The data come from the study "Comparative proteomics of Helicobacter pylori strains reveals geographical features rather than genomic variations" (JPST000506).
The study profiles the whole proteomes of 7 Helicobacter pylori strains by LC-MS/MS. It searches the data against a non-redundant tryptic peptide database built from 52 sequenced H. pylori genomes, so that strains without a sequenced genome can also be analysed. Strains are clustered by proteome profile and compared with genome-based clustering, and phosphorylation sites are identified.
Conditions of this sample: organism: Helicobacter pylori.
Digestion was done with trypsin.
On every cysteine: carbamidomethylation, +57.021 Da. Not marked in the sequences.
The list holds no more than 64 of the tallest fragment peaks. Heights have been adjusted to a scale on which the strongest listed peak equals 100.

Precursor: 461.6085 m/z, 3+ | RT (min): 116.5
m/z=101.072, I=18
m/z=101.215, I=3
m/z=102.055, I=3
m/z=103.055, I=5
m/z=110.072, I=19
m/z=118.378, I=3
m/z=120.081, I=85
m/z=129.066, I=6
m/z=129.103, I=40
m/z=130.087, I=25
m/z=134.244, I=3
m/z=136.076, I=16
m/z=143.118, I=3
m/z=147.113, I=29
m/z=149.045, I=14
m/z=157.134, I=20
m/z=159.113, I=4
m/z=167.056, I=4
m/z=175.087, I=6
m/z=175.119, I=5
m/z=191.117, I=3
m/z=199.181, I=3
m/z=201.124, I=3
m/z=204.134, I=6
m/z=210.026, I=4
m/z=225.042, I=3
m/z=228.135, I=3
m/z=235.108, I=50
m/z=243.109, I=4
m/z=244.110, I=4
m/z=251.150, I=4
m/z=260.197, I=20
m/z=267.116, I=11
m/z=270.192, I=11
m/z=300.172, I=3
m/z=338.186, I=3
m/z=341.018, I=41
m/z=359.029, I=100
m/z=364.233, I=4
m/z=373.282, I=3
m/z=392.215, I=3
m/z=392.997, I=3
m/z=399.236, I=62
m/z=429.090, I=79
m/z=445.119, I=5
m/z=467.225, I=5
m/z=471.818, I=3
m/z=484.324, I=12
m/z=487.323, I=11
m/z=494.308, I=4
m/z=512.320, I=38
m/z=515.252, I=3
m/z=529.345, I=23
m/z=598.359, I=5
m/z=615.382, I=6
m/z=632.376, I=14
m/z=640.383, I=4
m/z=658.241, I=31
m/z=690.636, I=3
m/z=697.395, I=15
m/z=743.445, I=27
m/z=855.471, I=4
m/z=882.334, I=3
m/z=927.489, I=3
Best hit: RLELQGAQNILK (high)
Modifications: none
Elemental formula: C60H107N19O18
Share of listed intensity explained: 35%
Assigned peaks:
m/z=101.072, I=18 immonium Q
m/z=101.215, I=3 ?
m/z=102.055, I=3 immonium E
m/z=103.055, I=5 ?
m/z=110.072, I=19 ?
m/z=118.378, I=3 ?
m/z=120.081, I=85 ?
m/z=129.066, I=6 ?
m/z=129.103, I=40 y1-H2O
m/z=130.087, I=25 y1-NH3
m/z=134.244, I=3 ?
m/z=136.076, I=16 ?
m/z=143.118, I=3 ?
m/z=147.113, I=29 y1
m/z=149.045, I=14 ?
m/z=157.134, I=20 ?
m/z=159.113, I=4 ?
m/z=167.056, I=4 ?
m/z=175.087, I=6 ?
m/z=175.119, I=5 ?
m/z=191.117, I=3 b3-H2O++
m/z=199.181, I=3 ?
m/z=201.124, I=3 ?
m/z=204.134, I=6 ?
m/z=210.026, I=4 ?
m/z=225.042, I=3 ?
m/z=228.135, I=3 ?
m/z=235.108, I=50 ?
m/z=243.109, I=4 ?
m/z=244.110, I=4 ?
m/z=251.150, I=4 ?
m/z=260.197, I=20 y2
m/z=267.116, I=11 ?
m/z=270.192, I=11 b2
m/z=300.172, I=3 ?
m/z=338.186, I=3 ?
m/z=341.018, I=41 ?
m/z=359.029, I=100 ?
m/z=364.233, I=4 ?
m/z=373.282, I=3 y3
m/z=392.215, I=3 ?
m/z=392.997, I=3 ?
m/z=399.236, I=62 b3
m/z=429.090, I=79 ?
m/z=445.119, I=5 ?
m/z=467.225, I=5 ?
m/z=471.818, I=3 ?
m/z=484.324, I=12 a4
m/z=487.323, I=11 y4
m/z=494.308, I=4 b4-H2O
m/z=512.320, I=38 b4
m/z=515.252, I=3 ?
m/z=529.345, I=23 ?
m/z=598.359, I=5 y5-NH3
m/z=615.382, I=6 y5
m/z=632.376, I=14 ?
m/z=640.383, I=4 b5
m/z=658.241, I=31 ?
m/z=690.636, I=3 ?
m/z=697.395, I=15 b6
m/z=743.445, I=27 y7
m/z=855.471, I=4 ?
m/z=882.334, I=3 ?
m/z=927.489, I=3 ?